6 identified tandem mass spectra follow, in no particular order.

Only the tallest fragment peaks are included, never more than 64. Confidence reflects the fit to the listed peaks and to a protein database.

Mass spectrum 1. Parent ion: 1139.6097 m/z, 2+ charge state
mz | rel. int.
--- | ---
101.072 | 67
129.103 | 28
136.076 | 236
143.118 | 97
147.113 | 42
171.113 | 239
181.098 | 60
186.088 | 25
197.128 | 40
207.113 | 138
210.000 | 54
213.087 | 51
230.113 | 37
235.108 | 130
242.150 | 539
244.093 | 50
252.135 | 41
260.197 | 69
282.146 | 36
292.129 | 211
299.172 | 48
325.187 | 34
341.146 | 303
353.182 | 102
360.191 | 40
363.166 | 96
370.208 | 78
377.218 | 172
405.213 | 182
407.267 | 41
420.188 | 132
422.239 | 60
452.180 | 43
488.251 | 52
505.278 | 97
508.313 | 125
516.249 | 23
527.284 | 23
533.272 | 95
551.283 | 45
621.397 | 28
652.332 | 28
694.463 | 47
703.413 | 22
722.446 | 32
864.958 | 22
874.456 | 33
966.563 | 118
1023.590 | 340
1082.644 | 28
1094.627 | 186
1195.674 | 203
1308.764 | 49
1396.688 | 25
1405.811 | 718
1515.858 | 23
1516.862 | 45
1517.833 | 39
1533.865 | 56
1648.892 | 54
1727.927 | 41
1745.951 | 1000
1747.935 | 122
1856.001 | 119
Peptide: GIAYQPDQPLTAGPFTITFLK
Certainty: confident, 99%
PTMs: none | Formula: C108H164N24O30 | Backbone bonds with an ion: 18 of 20
Assigned peaks:
101.07 immonium Q
129.10 y1-H2O
136.08 immonium Y
143.12 a2
147.11 y1
171.11 b2
207.11 int AY-CO
213.09 int PD
230.11 int TAG
235.11 int AY
242.15 b3
244.09 int DQ
260.20 y2
292.13 int YQ
341.15 int QPD
363.17 int AYQ
377.22 a4
405.21 b4
407.27 y3
505.28 a5
508.31 y4
516.25 b5-NH3
533.27 b5
551.28 int PDQPL
621.40 y5
652.33 int PDQPLT
703.41 y13(2+)
722.45 y6
864.96 y16-NH3(2+)
966.56 y8
1023.59 y9
1094.63 y10
1195.67 y11
1308.76 y12
1405.81 y13
1515.86 y14-H2O
1533.87 y14
1648.89 y15
1727.93 y16-H2O
1745.95 y16
1856.00 y17-H2O

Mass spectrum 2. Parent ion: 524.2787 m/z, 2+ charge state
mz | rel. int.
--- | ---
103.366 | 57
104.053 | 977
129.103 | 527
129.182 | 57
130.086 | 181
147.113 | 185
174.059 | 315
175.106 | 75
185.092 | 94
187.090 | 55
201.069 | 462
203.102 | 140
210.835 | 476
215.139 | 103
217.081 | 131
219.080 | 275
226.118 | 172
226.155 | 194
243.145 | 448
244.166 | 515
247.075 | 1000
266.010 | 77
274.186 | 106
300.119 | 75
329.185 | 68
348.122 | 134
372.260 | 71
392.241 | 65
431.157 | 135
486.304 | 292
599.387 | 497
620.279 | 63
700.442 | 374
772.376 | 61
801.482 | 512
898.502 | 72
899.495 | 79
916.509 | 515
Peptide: MDTTINKPK
Certainty: confident, 99%
PTMs: none | Formula: C44H78N12O15S | Backbone bonds with an ion: 8 of 8
Assigned peaks:
104.05 immonium M
129.10 y1-H2O
130.09 y1-NH3
147.11 y1
175.11 int TT-CO
185.09 int TT-H2O
203.10 int TT
215.14 int TI
217.08 int DT
219.08 a2
226.16 y2-H2O
243.15 int NK
244.17 y2
247.08 b2
348.12 b3
372.26 y3
392.24 y7-H2O(2+)
431.16 b4-H2O
486.30 y4
599.39 y5
801.48 y7
898.50 y8-H2O
916.51 y8

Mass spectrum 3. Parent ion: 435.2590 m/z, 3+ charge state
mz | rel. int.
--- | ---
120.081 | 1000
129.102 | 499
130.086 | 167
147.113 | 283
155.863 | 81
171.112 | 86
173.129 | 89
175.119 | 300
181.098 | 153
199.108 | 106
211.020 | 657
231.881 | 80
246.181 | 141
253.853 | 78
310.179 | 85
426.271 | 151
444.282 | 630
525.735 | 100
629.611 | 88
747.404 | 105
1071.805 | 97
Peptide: KPISSFSIPTVK
Certainty: probable, 90%
PTMs: none | Formula: C61H102N14O17 | Backbone bonds with an ion: 5 of 11
Assigned peaks:
120.08 immonium F
129.10 y1-H2O
130.09 y1-NH3
147.11 y1
171.11 int PT-CO
181.10 int PT-H2O
199.11 int PT
246.18 y2
426.27 b4
444.28 y4
747.40 b7

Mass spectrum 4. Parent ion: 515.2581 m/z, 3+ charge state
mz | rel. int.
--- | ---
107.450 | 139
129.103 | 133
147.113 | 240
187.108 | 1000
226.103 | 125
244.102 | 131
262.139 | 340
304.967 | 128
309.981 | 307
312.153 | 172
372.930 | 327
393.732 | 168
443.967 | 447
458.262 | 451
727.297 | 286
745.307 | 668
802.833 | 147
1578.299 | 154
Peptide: ENRTEDIVEPVDK
Certainty: probable, 90%
PTMs: none | Formula: C64H106N18O26 | Backbone bonds with an ion: 4 of 12
Assigned peaks:
129.10 y1-H2O
147.11 y1
262.14 y2
312.15 int PVD
458.26 y4
727.30 b6-H2O
745.31 b6

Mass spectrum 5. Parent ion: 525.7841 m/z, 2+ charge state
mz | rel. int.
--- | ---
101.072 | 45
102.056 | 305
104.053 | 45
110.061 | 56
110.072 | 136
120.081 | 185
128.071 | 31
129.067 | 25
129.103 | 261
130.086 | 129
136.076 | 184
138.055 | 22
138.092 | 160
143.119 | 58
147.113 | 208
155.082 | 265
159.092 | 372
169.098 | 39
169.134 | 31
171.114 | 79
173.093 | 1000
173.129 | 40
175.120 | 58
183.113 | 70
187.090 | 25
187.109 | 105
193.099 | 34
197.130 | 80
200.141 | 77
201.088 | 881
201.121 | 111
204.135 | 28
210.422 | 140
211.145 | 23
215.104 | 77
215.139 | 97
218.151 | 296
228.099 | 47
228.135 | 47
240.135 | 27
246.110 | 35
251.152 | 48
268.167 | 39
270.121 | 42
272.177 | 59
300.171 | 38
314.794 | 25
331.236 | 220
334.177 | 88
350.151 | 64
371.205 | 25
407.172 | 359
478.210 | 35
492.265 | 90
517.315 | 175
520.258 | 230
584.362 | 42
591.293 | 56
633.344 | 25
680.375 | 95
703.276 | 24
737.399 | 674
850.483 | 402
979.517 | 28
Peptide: AEIGYWIAK
Certainty: confident, 99%
PTMs: none | Formula: C51H75N11O13 | Backbone bonds with an ion: 7 of 8
Assigned peaks:
102.06 immonium E
129.10 y1-H2O
130.09 y1-NH3
136.08 immonium Y
143.12 int IG-CO
147.11 y1
159.09 immonium W
171.11 int IG
173.09 a2
200.14 y2-H2O
201.09 b2
201.12 y2-NH3
218.15 y2
272.18 int WI-CO
300.17 int WI
331.24 y3
334.18 int IGY
350.15 int YW
407.17 int GYW
517.32 y4
520.26 int IGYW
680.38 y5
737.40 y6
850.48 y7

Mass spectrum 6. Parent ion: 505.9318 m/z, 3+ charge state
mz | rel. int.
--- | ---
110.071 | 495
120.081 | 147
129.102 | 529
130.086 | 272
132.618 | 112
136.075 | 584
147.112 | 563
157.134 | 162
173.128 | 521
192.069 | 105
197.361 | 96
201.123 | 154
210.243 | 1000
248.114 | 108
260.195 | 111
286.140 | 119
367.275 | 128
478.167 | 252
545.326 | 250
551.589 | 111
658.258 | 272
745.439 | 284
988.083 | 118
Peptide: QHNDYISLGEVIK
Certainty: probable, 90%
PTMs: none | Formula: C67H106N18O22 | Backbone bonds with an ion: 5 of 12
Assigned peaks:
110.07 immonium H
129.10 y1-H2O
130.09 y1-NH3
136.08 immonium Y
147.11 y1
173.13 int IS-CO
201.12 int IS
248.11 b2-H2O
260.20 y2
286.14 int GEV
478.17 b4-NH3
545.33 y5
658.26 b5
745.44 y7

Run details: The biological source of the sample is Bacillus subtilis subsp. subtilis str. 168. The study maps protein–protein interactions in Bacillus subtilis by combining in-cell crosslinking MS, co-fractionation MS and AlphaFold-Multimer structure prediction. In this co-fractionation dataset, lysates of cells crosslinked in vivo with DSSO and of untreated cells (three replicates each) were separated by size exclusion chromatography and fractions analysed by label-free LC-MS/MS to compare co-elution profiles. Proteolysis was carried out with trypsin. Run on Q Exactive.